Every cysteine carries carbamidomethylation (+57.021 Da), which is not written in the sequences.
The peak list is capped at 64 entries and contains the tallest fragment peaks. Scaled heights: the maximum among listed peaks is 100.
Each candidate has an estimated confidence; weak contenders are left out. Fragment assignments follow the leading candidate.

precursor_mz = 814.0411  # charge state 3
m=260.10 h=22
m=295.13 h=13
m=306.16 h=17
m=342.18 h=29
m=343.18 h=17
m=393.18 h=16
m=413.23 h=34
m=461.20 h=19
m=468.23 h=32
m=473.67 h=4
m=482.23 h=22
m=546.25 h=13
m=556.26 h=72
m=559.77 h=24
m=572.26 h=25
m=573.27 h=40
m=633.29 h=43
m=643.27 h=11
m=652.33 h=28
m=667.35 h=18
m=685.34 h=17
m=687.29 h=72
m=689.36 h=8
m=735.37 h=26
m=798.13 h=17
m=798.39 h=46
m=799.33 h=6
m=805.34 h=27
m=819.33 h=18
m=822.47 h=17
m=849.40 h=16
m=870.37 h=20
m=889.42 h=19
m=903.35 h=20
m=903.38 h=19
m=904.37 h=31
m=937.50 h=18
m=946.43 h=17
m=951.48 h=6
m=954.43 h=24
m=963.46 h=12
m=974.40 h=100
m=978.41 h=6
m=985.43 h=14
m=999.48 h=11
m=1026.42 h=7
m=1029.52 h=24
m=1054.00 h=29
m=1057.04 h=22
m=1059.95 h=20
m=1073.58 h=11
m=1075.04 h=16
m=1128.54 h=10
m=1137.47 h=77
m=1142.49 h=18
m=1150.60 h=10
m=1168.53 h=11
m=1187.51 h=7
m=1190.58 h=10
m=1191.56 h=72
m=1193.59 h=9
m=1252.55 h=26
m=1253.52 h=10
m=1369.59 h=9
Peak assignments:
974.40 → y8
1137.47 → y9
556.26 → y4
687.29 → y5
342.18 → b3
572.26 → b5
903.38 → y7
667.35 → b6-H2O
685.34 → b6
306.16 → y2
1190.58 → b10
Match: NQVETLNYLDIYASEMSYMR
Match confidence: 0.99
PTMs: none; Theoretical neutral mass: 2439.1086 Da; Precursor error: -2.9 ppm; Bond coverage: 10 of 19; Neutral mass: 2439.101 Da; Order not fixed by the main ion series: N1-V3, E4-T5, N7-D10, S14-E15, S17-Y18, M19-R20

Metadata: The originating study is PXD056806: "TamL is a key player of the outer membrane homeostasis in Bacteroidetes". Biological source: Flavobacterium johnsoniae. The sample: medium: CYE medium. Protein cleavage by trypsin. The measurements were made on timsTOF Pro.